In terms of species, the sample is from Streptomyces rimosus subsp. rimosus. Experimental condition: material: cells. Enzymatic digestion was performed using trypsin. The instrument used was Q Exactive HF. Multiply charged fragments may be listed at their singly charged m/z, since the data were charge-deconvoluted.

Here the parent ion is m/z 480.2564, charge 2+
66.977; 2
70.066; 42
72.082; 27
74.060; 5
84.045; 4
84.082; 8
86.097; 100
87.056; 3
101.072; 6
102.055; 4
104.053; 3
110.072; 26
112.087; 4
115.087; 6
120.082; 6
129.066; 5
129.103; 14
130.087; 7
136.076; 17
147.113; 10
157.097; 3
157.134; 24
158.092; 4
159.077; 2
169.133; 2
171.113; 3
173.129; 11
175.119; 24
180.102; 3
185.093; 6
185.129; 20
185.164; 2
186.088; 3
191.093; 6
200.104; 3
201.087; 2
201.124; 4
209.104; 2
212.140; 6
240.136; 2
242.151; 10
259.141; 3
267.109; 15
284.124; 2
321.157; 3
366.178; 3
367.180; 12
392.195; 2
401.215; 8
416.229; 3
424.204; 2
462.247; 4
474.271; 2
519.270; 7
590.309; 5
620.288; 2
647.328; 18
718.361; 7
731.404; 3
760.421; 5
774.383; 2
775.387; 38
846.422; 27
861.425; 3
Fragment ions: 86.097 -> Imm-L/I, 775.387 -> y8, 846.422 -> y9, 157.134 -> a2, 175.119 -> y1, 185.129 -> b2, 647.328 -> y6, 242.151 -> b3, 519.270 -> y4, 718.361 -> y7, 101.072 -> int AG-CO, 74.060 -> Imm-T, 129.066 -> int AG, 590.309 -> y5, 158.092 -> y1-NH3, 462.247 -> y3, 112.087 -> Imm-R-NH3, 186.088 -> int GAG, 259.141 -> y2-NH3, 200.104 -> int AGA
Leading candidate: IAGAGAGWTR, probability 99%
Chemical formula: C42H66N14O12
Calculated monoisotopic mass: 958.4985 Da
Intensity explained: 51%
Bond coverage: 8 of 9
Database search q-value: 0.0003
Protein match: Kynurenine formamidase (kynB, A0ABY3YT93)
Position in protein: 241-250
Taxon: Streptomyces rimosus
Residues whose order the peaks leave open: W8-T9